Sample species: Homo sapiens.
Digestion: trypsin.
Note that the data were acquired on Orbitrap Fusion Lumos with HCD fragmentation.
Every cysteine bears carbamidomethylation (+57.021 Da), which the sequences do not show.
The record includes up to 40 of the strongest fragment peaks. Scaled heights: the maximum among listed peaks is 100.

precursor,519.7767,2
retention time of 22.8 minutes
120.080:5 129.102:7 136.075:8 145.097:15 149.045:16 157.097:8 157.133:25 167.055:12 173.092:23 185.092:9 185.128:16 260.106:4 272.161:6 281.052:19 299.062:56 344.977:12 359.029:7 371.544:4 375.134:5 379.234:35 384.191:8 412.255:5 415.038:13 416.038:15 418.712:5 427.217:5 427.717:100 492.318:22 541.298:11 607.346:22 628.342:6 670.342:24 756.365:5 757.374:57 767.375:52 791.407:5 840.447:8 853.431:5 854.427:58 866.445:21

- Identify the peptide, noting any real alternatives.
  * ALPSEELNR[Label:13C(6)15N(4)], secure, 99%

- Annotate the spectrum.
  {"y7++": 427.717, "b8": 854.427, "y6": 757.374, "a2": 157.133, "y5": 670.342, "b2": 185.128, "y4": 541.298, "internal PS": 185.092, "internal PS-CO": 157.097, "y3": 412.255, "internal LPSE": 427.217, "y7-H2O++": 418.712}

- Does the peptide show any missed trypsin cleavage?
  Zero missed sites.

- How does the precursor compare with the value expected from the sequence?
  A theoretical m/z of 519.7763 puts the error at +0.7 ppm.

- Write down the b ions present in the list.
  b2 and b8.